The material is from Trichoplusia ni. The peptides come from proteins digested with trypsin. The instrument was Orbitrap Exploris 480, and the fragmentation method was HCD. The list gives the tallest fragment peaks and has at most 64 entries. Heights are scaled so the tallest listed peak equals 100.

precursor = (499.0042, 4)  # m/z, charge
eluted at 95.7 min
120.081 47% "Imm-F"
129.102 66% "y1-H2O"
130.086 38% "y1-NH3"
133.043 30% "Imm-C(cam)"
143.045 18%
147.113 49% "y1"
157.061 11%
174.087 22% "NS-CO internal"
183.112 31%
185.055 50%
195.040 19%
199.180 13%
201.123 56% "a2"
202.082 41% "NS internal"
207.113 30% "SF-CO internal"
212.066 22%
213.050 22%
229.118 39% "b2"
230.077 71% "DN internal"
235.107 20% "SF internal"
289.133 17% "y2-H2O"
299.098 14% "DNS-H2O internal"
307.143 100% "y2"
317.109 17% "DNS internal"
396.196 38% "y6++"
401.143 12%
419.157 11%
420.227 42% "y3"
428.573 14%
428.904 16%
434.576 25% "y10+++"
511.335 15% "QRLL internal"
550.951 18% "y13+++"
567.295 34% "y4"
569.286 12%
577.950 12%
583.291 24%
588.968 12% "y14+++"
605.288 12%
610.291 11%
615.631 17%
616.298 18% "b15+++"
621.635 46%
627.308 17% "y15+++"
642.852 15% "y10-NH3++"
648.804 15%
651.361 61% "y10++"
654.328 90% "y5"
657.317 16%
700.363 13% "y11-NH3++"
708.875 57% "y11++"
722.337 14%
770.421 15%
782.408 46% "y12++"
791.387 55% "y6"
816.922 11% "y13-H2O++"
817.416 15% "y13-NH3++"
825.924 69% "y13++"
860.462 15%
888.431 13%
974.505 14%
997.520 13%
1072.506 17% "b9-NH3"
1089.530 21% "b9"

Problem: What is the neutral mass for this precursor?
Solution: 1991.988 Da, obtained as 4 × (m/z − 1.00728).

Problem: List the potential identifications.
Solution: IDNSFDQRLLHSFLC[Carbamidomethyl]K [0.99]